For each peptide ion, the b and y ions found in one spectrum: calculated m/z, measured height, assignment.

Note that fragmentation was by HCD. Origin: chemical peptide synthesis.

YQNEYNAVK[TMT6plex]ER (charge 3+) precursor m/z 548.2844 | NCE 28
<peaks>
{175.12, 3} "y1"
{292.13, 12} "b2"
{331.21, 1} "y3²⁺"
{406.17, 1} "b3"
{416.27, 2} "y5²⁺"
{473.29, 4} "y6²⁺"
{535.21, 1} "b4"
{554.82, 13} "y7²⁺"
{619.34, 12} "y8²⁺"
{676.36, 100} "y9²⁺"
{740.39, 11} "y10²⁺"
</peaks>

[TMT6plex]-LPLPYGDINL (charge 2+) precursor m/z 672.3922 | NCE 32
<peaks>
{132.10, 3} "y1"
{246.14, 24} "y2"
{343.25, 23} "b1"
{359.23, 2} "y3"
{440.31, 5} "b2"
{553.39, 100} "b3"
{650.44, 1} "b4"
{791.39, 3} "y7"
{813.51, 16} "b5"
{870.53, 6} "b6"
{985.56, 74} "b7"
{1098.64, 12} "b8"
{1212.68, 2} "b9"
</peaks>

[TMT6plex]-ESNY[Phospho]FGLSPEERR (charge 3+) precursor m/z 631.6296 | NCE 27
<peaks>
{166.11, 96} "y2²⁺"
{175.12, 22} "y1"
{230.63, 49} "y3²⁺"
{331.22, 9} "y2"
{343.68, 99} "y5²⁺"
{359.21, 8} "b1"
{387.20, 100} "y6²⁺"
{443.74, 19} "y7²⁺"
{472.25, 25} "y8²⁺"
{545.79, 7} "y9²⁺"
{560.29, 5} "b3"
{589.31, 2} "y4"
{667.30, 3} "y10²⁺"
{686.36, 11} "y5"
{767.84, 11} "y12²⁺"
{803.32, 10} "b4"
{859.88, 17} "b12²⁺"
{950.39, 6} "b5"
{1007.41, 14} "b6"
{1120.49, 20} "b7"
{1207.52, 8} "b8"
{1433.62, 6} "b10"
</peaks>

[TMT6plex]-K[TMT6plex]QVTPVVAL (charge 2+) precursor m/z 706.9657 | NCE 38
<peaks>
{132.10, 3} "y1"
{203.14, 6} "y2"
{302.21, 1} "y3"
{458.31, 70} "b4²⁺"
{498.33, 5} "y5"
{506.83, 10} "b5²⁺"
{556.37, 100} "b6²⁺"
{587.43, 5} "b1"
{605.90, 43} "b7²⁺"
{641.42, 12} "b8²⁺"
{715.49, 6} "b2"
{814.56, 7} "b3"
{915.60, 12} "b4"
{1111.72, 5} "b6"
{1210.79, 2} "b7"
</peaks>

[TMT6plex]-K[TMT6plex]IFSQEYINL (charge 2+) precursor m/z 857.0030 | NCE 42
<peaks>
{132.10, 2} "y1"
{246.14, 8} "y2"
{531.84, 60} "b5²⁺"
{587.43, 30} "b1"
{596.36, 100} "b6²⁺"
{677.89, 15} "b7²⁺"
{700.51, 10} "b2"
{734.43, 2} "b8²⁺"
{847.58, 7} "b3"
{934.61, 6} "b4"
{1062.67, 8} "b5"
{1191.71, 11} "b6"
{1354.78, 2} "b7"
</peaks>

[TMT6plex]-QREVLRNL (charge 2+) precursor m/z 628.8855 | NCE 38
<peaks>
{246.14, 6} "y2"
{358.23, 11} "b1"
{402.25, 6} "y3"
{506.32, 100} "b6²⁺"
{514.33, 11} "b2"
{515.33, 100} "y4"
{563.34, 50} "b7²⁺"
{614.40, 22} "y5"
{643.37, 11} "b3"
{743.44, 17} "y6"
{855.52, 6} "b5"
</peaks>